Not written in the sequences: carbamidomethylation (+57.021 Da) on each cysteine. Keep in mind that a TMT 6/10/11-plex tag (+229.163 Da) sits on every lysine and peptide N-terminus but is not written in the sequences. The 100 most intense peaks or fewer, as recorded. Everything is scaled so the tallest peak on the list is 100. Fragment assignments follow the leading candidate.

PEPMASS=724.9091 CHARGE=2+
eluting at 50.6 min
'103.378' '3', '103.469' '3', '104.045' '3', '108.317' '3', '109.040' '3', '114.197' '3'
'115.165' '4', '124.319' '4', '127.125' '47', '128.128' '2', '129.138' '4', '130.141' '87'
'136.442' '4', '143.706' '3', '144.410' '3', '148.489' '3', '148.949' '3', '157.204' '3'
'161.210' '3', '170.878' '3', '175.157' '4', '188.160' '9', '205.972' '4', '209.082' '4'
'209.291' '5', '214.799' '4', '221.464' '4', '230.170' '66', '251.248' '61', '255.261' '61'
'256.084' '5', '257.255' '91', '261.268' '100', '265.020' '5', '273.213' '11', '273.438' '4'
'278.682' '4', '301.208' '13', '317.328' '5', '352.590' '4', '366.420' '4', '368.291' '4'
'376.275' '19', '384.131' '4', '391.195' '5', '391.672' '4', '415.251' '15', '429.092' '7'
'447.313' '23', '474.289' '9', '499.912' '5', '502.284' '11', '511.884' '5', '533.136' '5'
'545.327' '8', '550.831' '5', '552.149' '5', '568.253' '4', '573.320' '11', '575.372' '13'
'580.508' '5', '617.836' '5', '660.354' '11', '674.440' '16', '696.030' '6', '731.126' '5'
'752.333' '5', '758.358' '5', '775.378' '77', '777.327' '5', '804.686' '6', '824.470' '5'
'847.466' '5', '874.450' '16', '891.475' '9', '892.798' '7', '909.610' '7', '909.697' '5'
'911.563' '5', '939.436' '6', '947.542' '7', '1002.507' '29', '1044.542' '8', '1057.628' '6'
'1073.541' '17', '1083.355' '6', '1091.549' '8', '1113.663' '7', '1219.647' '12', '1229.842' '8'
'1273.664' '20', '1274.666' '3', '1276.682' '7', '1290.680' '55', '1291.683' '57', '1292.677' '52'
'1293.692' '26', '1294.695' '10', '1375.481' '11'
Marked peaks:
| m/z | ion |
|---|---|
| 376.275 | y1 |
| 447.313 | y2 |
| 575.372 | y3 |
| 674.440 | y4 |
| 947.542 | y7 |
| 301.208 | b1 |
| 415.251 | b2 |
| 502.284 | b3 |
| 573.320 | b4 |
| 660.354 | b5 |
| 775.378 | b6 |
| 874.450 | b7 |
| 1002.507 | b8 |
| 1073.541 | b9 |
| 758.358 | b6-NH3 |
| 273.213 | a1 |
| 474.289 | a3 |
| 545.327 | a4 |
| 230.170 | cleaved tag |
| 127.125 | reporter ion |
| 128.128 | reporter ion |
| 129.138 | reporter ion |
| 130.141 | reporter ion |
Top hit: ANSASDVQAK (confidence 99%)
Chemical formula: C55[13C]8H107N15[15N]2O21
Calculated monoisotopic mass: 1447.8037 Da
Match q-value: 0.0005
Protein match: Transglutaminase C-terminal domain-containing protein (MGAL_10B033971, A0A8B6FG43)
Species: Mytilus galloprovincialis
Order not shown by the fragments: none

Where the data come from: The sample originates from Mytilus galloprovincialis. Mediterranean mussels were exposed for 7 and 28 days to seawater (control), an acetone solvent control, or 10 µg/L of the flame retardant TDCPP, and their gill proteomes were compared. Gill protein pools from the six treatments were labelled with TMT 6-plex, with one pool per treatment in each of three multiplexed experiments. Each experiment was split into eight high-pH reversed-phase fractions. enzyme=trypsin. Spectrometer: LTQ Orbitrap Elite.